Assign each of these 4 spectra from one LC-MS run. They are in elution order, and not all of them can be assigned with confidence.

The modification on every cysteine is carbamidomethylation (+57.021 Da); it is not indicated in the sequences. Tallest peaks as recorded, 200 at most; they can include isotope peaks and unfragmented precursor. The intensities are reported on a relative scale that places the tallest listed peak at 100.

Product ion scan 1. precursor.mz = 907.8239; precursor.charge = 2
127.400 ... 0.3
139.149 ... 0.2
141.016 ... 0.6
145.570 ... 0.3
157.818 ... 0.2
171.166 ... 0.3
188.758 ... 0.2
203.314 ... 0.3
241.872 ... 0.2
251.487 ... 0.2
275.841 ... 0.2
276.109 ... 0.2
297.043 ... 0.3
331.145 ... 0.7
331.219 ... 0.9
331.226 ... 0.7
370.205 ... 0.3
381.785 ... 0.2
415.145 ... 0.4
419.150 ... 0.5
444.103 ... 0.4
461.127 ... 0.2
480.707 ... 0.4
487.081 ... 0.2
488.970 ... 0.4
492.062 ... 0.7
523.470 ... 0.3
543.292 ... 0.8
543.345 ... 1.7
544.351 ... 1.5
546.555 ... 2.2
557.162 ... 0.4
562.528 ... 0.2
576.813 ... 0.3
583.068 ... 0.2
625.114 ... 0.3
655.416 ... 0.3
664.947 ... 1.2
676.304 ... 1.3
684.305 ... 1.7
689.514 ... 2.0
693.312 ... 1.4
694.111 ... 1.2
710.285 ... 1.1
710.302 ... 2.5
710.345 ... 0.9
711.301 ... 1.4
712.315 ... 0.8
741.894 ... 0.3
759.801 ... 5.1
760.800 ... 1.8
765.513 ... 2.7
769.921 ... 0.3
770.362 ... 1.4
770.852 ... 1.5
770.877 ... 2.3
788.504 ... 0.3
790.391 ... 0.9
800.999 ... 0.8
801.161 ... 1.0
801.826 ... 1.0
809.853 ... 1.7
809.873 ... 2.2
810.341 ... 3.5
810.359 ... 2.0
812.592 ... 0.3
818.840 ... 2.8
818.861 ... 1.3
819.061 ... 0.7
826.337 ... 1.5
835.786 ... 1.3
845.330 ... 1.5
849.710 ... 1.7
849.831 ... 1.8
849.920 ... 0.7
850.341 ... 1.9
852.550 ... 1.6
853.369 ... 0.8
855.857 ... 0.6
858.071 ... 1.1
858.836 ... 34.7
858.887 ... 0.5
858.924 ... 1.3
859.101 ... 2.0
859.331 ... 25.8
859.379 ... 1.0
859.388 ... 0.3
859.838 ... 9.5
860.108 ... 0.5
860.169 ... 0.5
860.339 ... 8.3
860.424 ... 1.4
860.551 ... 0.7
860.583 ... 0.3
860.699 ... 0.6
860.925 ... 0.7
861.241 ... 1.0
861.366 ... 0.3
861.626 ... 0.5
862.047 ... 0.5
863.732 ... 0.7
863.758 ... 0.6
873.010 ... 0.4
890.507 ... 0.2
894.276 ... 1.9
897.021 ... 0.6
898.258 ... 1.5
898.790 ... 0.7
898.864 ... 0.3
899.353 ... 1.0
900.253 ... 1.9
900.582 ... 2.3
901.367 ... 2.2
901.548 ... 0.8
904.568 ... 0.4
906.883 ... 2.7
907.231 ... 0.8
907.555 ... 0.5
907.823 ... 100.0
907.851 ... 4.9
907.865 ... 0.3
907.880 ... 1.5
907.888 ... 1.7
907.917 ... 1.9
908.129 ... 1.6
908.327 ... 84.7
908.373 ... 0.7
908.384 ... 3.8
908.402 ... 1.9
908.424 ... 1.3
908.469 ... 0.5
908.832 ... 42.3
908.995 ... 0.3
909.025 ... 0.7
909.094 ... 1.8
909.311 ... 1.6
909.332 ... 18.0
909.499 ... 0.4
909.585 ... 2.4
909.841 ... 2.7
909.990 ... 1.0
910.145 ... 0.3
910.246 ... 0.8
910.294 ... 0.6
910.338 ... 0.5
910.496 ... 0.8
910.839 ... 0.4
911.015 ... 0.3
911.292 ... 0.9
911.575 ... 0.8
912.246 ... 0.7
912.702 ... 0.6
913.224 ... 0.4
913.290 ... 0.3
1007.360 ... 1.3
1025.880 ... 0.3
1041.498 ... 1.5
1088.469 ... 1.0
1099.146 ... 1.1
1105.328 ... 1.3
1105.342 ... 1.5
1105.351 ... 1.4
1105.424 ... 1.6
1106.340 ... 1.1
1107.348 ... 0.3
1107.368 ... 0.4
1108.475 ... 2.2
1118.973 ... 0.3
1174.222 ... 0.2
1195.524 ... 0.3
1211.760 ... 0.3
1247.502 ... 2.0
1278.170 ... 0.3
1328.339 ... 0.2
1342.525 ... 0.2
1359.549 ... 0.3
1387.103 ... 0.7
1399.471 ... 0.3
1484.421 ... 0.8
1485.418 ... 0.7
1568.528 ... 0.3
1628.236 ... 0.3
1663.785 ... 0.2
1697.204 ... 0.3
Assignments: nothing assigned
Top hit: no peptide assigned

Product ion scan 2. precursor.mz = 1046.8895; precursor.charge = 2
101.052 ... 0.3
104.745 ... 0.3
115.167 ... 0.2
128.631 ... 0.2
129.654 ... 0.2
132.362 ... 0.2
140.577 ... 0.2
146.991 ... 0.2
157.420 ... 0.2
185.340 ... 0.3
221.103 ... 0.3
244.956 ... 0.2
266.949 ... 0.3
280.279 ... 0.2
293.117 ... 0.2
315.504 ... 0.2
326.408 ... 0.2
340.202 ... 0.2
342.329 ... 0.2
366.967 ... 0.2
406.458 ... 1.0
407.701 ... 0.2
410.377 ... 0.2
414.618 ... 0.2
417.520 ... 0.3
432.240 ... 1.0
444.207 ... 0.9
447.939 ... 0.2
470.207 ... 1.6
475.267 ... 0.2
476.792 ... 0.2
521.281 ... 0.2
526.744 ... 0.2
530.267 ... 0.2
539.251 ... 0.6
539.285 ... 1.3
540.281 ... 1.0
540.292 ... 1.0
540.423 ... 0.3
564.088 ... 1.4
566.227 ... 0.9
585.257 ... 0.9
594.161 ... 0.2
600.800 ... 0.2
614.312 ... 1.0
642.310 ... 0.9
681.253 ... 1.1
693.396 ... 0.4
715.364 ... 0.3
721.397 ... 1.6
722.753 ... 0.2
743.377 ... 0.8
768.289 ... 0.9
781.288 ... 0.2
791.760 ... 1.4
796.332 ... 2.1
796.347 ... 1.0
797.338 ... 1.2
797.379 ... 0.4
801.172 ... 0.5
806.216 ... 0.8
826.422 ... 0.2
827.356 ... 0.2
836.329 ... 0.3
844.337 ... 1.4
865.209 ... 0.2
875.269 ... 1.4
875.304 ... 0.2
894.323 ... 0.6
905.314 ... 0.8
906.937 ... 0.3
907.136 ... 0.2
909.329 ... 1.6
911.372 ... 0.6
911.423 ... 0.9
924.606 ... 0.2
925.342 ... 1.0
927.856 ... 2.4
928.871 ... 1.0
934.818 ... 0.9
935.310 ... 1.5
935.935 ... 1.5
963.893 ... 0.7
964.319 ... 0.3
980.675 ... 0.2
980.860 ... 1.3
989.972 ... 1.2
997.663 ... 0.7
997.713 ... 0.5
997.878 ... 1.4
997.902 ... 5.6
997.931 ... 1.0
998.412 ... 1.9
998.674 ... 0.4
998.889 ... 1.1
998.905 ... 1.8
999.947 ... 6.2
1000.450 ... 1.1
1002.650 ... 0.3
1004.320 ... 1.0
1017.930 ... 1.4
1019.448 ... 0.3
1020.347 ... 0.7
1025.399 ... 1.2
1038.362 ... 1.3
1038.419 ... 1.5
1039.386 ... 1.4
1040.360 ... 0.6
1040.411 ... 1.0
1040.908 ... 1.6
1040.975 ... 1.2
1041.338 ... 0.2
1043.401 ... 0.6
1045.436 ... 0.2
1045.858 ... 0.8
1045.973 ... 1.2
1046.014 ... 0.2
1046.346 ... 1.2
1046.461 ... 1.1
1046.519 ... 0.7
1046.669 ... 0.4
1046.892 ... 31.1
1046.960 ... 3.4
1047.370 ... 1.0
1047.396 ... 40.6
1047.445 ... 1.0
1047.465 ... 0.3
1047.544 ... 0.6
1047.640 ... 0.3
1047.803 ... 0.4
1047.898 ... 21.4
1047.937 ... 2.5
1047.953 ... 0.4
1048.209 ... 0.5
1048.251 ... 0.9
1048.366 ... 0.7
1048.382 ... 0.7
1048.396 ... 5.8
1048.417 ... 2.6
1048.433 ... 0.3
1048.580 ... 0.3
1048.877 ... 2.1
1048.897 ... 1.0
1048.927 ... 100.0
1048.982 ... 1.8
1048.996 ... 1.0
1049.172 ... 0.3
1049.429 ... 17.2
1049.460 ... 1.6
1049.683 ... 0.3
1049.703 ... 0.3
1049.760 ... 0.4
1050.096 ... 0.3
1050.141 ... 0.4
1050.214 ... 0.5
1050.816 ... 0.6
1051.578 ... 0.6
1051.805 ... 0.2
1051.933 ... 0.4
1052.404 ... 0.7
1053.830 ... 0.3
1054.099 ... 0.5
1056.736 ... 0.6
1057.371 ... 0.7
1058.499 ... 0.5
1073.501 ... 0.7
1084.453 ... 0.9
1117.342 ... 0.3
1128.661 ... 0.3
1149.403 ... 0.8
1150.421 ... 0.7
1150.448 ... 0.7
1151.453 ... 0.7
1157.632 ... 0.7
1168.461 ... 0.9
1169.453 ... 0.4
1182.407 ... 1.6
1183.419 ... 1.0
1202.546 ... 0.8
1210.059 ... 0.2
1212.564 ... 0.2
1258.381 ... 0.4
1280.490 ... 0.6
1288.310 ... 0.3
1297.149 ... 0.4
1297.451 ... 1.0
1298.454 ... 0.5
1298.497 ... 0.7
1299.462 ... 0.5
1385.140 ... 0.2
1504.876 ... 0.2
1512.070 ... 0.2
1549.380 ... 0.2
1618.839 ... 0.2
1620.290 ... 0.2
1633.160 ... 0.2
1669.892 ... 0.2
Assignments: 1047.396: precursor 2+ 13C | 1046.892: precursor 2+ | 997.902: precursor-H3PO4 2+ | 796.332: y6 | 998.412: precursor-H3PO4 2+ 13C | 998.905: precursor-H3PO4 2+ 13C2 | 470.207: y3 | 1182.407: b10 | 1038.362: precursor-NH3 2+ | 797.338: y6 13C | 681.253: b6 | 1040.411: y8 | 1183.419: b10 13C | 1297.451: b11 | 566.227: b5 | 1168.461: y9 | 1084.453: b10-H3PO4 | 1150.448: y9-H2O | 1151.453: y9-H2O 13C | 894.323: y7-NH3 | 911.372: y7 | 1280.490: y10-NH3 | 1298.454: b11 13C | 1299.462: b11 13C2 | 827.356: b8-H3PO4
Top hit: ILGS[+79.9663]DDDEQEDPNDYCK
Assignment confidence: 0.80
Could also be: nothing close

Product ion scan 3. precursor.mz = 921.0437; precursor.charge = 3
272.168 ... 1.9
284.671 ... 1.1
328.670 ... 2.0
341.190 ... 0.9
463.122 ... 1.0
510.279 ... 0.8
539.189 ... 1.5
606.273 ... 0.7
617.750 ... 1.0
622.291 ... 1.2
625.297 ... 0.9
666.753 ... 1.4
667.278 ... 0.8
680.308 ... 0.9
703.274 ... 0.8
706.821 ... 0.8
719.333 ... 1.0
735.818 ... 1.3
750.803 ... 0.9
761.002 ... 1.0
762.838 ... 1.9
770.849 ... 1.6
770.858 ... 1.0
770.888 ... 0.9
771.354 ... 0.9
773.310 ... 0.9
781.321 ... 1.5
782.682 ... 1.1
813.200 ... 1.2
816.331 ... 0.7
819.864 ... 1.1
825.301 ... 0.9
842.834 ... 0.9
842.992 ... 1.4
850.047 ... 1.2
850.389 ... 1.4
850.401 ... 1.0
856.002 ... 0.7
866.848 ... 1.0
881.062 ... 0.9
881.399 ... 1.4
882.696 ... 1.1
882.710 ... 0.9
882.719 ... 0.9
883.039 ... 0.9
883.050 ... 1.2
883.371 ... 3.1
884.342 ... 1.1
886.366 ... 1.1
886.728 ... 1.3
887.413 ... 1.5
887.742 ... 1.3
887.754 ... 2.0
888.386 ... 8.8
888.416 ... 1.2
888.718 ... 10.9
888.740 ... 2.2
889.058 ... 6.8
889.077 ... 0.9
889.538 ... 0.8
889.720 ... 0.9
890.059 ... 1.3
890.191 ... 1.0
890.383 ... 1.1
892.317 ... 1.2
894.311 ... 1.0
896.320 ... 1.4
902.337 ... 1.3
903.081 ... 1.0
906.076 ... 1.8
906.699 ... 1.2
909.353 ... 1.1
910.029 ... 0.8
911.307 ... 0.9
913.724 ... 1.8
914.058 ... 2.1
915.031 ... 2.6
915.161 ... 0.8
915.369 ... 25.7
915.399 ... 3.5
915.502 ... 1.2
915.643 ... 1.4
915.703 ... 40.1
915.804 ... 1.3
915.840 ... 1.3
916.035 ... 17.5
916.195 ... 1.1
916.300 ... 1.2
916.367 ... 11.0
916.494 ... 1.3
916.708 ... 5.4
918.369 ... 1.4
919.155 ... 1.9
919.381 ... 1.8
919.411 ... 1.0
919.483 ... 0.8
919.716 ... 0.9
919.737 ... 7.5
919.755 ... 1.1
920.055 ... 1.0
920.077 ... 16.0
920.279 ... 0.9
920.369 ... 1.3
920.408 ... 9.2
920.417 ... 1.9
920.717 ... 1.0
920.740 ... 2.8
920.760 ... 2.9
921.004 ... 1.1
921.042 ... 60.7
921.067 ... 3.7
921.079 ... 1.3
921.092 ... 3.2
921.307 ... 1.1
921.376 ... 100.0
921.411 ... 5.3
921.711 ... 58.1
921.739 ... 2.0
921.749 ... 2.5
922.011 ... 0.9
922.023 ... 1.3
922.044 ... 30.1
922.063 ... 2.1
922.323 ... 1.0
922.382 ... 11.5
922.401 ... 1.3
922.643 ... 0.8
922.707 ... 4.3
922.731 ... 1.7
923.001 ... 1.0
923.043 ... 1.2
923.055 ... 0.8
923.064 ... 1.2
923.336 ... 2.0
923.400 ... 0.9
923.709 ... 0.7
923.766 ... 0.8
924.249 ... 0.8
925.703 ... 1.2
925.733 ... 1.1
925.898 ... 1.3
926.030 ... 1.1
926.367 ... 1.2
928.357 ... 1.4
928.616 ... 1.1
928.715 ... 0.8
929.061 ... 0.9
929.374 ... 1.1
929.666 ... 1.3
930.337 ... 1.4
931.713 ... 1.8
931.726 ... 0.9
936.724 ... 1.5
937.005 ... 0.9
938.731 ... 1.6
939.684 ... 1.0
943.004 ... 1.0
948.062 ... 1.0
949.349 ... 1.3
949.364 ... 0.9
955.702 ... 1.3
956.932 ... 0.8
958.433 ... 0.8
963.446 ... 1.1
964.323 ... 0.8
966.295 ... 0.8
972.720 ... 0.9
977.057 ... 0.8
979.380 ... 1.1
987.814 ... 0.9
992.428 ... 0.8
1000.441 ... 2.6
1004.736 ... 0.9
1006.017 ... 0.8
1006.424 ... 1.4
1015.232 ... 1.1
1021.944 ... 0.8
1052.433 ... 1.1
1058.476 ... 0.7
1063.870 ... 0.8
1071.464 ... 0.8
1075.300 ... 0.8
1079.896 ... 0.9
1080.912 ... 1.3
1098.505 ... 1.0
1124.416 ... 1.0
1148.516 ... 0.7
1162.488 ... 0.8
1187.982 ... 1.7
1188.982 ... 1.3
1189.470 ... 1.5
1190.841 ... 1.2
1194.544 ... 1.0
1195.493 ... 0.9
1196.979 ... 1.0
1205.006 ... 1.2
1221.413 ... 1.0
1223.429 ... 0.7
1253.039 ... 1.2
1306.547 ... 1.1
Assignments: nothing assigned
Top hit: no confident match

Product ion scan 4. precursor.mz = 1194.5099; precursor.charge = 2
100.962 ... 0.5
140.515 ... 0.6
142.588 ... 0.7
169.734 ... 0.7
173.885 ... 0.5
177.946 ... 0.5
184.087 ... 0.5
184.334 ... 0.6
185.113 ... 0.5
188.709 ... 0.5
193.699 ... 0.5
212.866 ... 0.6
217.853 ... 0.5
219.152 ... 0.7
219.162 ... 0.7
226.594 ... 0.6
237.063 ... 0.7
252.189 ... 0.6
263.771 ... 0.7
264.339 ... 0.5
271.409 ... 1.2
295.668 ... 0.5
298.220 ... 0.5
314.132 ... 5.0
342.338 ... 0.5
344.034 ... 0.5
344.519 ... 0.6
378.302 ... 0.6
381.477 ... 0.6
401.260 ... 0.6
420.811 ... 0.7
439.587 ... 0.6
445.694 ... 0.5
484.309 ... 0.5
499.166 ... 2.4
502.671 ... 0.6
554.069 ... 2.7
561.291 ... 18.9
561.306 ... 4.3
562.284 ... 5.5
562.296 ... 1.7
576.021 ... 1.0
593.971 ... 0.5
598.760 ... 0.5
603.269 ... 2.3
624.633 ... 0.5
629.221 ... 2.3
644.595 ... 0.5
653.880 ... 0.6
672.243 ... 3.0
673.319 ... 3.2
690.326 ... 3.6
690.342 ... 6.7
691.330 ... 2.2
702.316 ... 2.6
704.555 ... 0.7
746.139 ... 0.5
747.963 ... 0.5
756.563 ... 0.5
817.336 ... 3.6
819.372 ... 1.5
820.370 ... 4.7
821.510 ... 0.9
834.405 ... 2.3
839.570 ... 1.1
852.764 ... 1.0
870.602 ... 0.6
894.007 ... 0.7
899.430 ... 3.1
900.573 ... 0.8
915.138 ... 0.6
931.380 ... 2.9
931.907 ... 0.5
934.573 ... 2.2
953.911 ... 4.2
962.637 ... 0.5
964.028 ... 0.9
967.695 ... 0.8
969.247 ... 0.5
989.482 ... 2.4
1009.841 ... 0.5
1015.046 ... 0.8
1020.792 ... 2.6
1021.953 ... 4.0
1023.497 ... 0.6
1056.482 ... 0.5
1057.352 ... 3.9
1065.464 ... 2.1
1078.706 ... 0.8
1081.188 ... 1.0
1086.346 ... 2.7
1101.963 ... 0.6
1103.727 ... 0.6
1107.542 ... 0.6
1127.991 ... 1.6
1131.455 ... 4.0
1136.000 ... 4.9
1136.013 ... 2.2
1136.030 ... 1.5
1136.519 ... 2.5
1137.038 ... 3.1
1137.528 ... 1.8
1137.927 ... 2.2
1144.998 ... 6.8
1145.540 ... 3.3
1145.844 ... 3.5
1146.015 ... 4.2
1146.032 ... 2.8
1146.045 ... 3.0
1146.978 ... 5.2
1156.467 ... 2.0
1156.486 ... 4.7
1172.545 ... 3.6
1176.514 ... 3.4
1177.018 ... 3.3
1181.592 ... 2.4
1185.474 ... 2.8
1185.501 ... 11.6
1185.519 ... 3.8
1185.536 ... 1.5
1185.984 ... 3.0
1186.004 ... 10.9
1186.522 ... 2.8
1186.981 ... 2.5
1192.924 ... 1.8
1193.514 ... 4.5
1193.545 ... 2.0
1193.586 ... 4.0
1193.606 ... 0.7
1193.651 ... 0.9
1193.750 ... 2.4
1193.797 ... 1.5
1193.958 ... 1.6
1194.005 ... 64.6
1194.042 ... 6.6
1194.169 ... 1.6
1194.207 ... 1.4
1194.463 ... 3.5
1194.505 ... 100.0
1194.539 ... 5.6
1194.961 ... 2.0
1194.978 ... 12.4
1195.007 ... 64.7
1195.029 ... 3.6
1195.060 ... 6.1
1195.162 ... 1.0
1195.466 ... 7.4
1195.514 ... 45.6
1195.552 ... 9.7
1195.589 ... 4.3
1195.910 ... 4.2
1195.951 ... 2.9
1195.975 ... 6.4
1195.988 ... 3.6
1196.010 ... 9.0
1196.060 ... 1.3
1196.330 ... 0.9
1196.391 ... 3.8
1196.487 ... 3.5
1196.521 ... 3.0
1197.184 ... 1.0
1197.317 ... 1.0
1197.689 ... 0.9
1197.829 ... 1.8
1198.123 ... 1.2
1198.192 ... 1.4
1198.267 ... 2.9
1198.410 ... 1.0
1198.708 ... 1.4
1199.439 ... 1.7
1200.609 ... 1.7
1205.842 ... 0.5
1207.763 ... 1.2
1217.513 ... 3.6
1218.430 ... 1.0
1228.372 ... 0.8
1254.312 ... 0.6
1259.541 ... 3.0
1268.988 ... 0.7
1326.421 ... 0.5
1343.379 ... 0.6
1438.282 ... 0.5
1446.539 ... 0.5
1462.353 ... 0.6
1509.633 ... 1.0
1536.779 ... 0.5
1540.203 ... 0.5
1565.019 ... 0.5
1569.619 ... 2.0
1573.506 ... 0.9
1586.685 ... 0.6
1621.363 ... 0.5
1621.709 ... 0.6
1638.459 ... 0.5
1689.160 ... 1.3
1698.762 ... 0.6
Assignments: 1194.005: precursor 2+ | 561.291: y5 | 1185.501: precursor-NH3 2+ | 1144.998: precursor-H3PO4 2+ | 820.370: y7 13C | 1156.486: y10 | 817.336: b7 | 690.326: y6 | 931.380: b8 | 702.316: b6 | 989.482: y9 | 691.330: y6 13C | 562.296: y5 13C | 819.372: y7
Top hit: VEMDNLDNAQTS[+79.9663]GIEEPSETK at M+1
Assignment confidence: 0.60
Could also be: nothing close

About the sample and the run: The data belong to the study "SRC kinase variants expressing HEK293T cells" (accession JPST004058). Biological source: Homo sapiens. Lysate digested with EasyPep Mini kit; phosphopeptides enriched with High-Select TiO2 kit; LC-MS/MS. enzyme=trypsin.